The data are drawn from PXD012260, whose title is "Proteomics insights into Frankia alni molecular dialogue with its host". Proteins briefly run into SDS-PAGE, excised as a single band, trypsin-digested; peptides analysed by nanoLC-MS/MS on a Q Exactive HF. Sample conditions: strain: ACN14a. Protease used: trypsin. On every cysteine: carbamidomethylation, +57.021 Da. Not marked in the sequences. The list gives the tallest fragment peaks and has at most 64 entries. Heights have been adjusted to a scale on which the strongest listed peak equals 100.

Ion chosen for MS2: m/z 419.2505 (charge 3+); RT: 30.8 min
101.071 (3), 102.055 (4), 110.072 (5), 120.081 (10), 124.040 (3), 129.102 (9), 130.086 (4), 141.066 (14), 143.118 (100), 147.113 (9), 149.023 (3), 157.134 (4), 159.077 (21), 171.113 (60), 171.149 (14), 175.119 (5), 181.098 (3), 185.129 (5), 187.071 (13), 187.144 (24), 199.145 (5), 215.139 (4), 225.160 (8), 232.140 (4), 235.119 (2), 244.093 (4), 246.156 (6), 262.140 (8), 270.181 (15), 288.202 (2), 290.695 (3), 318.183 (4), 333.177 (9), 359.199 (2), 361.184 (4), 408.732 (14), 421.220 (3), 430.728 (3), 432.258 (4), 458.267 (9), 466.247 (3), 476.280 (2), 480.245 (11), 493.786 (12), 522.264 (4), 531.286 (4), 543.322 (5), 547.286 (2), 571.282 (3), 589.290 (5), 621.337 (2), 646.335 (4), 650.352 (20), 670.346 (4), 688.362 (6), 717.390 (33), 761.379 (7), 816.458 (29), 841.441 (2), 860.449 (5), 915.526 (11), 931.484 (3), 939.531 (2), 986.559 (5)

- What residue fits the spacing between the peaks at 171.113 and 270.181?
  Gap: 99.068 | Match: valine (V) | Residue mass: 99.068

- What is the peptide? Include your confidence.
  AVVAVVGERLDK 0.99

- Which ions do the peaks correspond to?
  102.06 -> Imm-E, 129.10 -> y1-H2O, 130.09 -> y1-NH3, 143.12 -> a2, 147.11 -> y1, 171.11 -> b2, 171.15 -> int. VV-CO, 199.15 -> int. VV, 262.14 -> y2, 270.18 -> b3, 359.20 -> y6++, 408.73 -> y7++, 432.26 -> b9-H2O++, 458.27 -> y8++, 493.79 -> y9++, 543.32 -> y10++, 717.39 -> y6, 816.46 -> y7, 915.53 -> y8, 986.56 -> y9
Likely also present: GEGLFADK, 2+, precursor 418.71. Ions: 187.07 -> b2, 244.09 -> b3, 333.18 -> y3, 480.25 -> y4, 650.35 -> y6